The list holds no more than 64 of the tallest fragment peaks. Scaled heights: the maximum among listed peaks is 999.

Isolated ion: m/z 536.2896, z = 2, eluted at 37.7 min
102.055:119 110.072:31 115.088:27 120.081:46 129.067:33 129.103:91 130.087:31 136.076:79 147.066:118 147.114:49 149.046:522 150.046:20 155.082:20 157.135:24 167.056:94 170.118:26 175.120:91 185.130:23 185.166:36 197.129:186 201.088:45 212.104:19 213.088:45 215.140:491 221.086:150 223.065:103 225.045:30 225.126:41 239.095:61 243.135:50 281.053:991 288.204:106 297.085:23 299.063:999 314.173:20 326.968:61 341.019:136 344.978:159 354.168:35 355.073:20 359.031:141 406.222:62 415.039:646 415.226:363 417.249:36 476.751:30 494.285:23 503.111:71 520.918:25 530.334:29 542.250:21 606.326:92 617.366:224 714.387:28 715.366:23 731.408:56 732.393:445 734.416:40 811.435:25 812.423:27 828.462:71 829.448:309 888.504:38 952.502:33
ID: EIPN(+0.98)SLEIR
Confidence: 99%
Lower-ranked matches: none
Modified residues: deamidation on N4
Precursor error: +3.6 ppm
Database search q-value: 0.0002
Organism: Saccharomyces cerevisiae
Neutral mass: 1070.565 Da
Order not shown by the fragments: E1-I2
Explained peaks:
102.055 119 a1
110.072 31 unknown
115.088 27 unknown
120.081 46 unknown
129.067 33 unknown
129.103 91 unknown
130.087 31 unknown
136.076 79 unknown
147.066 118 unknown
147.114 49 unknown
149.046 522 unknown
150.046 20 unknown
155.082 20 unknown
157.135 24 unknown
167.056 94 unknown
170.118 26 unknown
175.120 91 y1
185.130 23 unknown
185.166 36 unknown
197.129 186 unknown
201.088 45 unknown
212.104 19 unknown
213.088 45 unknown
215.140 491 a2
221.086 150 unknown
223.065 103 unknown
225.045 30 unknown
225.126 41 b2-H2O
239.095 61 unknown
243.135 50 b2
281.053 991 unknown
288.204 106 y2
297.085 23 unknown
299.063 999 unknown
314.173 20 unknown
326.968 61 unknown
341.019 136 unknown
344.978 159 unknown
354.168 35 unknown
355.073 20 unknown
359.031 141 unknown
406.222 62 y7-H2O²⁺
415.039 646 unknown
415.226 363 y7²⁺
417.249 36 y3
476.751 30 unknown
494.285 23 unknown
503.111 71 unknown
520.918 25 unknown
530.334 29 y4
542.250 21 b5
606.326 92 unknown
617.366 224 y5
714.387 28 y6-H2O
715.366 23 y6-NH3
731.408 56 unknown
732.393 445 y6
734.416 40 unknown
811.435 25 y7-H2O
812.423 27 y7-NH3
828.462 71 unknown
829.448 309 y7
888.504 38 unknown
952.502 33 unknown

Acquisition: The biological source of the sample is Saccharomyces cerevisiae. Sample details: material: mitochondria; genotype: fmp40 deletion; method: Orbitrap Exploris 480, DDA positive mode. Digestion enzyme: trypsin. Which fragmentation method? HCD.